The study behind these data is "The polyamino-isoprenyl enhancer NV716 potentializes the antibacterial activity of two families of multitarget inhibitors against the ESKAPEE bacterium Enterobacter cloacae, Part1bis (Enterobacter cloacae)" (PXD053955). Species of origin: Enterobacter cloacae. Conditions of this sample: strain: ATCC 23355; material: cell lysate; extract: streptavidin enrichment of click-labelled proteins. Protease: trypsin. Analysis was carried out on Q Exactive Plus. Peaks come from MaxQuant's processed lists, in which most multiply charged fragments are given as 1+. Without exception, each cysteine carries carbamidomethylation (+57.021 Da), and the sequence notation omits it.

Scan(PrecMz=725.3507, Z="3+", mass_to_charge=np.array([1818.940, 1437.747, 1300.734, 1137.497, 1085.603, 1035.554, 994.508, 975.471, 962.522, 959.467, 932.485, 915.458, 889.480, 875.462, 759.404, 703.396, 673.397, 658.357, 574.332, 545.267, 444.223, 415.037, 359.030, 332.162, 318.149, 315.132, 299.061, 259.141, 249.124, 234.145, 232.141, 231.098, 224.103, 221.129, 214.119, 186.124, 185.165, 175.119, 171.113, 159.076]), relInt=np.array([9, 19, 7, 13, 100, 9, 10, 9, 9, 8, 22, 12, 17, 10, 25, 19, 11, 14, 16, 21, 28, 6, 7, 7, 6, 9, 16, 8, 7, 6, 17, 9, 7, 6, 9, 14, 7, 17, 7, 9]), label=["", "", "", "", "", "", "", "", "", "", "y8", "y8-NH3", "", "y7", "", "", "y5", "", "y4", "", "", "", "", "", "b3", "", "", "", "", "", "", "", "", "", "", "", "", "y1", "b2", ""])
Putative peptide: VAM[+15.9949]LSYSTGTSGAGSDVEK[+43.0058]VR
Confidence: tentative
Measured neutral mass: 2173.030 Da